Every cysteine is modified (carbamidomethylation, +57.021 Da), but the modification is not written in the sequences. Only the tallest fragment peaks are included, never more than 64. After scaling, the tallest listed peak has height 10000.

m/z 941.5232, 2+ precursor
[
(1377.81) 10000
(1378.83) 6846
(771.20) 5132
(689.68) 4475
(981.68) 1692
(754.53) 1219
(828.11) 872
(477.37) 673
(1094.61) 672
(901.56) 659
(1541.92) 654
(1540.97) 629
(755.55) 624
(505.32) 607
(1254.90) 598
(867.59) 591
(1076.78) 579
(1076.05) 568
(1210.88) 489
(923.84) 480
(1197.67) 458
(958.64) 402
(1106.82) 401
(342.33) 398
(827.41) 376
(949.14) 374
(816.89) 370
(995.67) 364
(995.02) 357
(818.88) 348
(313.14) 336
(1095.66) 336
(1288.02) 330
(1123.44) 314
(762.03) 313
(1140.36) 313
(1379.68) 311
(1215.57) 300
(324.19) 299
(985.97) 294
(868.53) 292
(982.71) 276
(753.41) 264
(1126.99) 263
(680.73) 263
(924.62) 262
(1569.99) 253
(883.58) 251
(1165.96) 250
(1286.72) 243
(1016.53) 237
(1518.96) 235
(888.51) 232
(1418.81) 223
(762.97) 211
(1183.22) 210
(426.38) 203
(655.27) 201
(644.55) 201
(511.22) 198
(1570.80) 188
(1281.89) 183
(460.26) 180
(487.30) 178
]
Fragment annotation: y3 at 313.14, b3-H2O at 324.19, b3 at 342.33, y4 at 426.38, a4 at 477.37, b4-H2O at 487.30, b4 at 505.32, y13++ at 689.68, y7 at 754.53, y7 iso1 at 755.55, y14++ at 771.20, y8 at 867.59, y8 iso1 at 868.53, b8-H2O at 883.58, b8 at 901.56, y9 at 981.68, y9 iso1 at 982.71, y10-H2O at 1076.78, b11-H2O at 1197.67, b11 at 1215.57, y13 at 1377.81, y13 iso1 at 1378.83, y14 at 1540.97, a14 at 1541.92, b14 at 1569.99, b14 iso1 at 1570.80
Leading candidate: EVLYPDALNLSQLLSAK(+8)
Confidence: very high
Modifications: a heavy SILAC label on K17 | Chemical formula: C79[13C]6H140N18[15N]2O27 | Mass error: -1.1 ppm | Explained intensity: 75% | Cleavages seen: 8 of 16 | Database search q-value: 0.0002 | From protein: Uncharacterized protein (NWMN_2434, A0A0H3KAH3) | Position in protein: 270-286 | Residues whose order the peaks leave open: E1-L3, P5-L8, Q12-L13, S15-K17

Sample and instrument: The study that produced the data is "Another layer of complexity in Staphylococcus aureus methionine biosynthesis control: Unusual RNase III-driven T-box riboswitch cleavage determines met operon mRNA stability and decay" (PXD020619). The sample was taken from Staphylococcus aureus subsp. aureus str. Newman. Sample conditions: strain: Newman; material: cells; medium: chemically defined medium without methionine; treatment: methionine addition after methionine deprivation; dose: 10 mM methionine. Protease for the digest: trypsin. The fragment scans are low resolution (about ±0.5 m/z).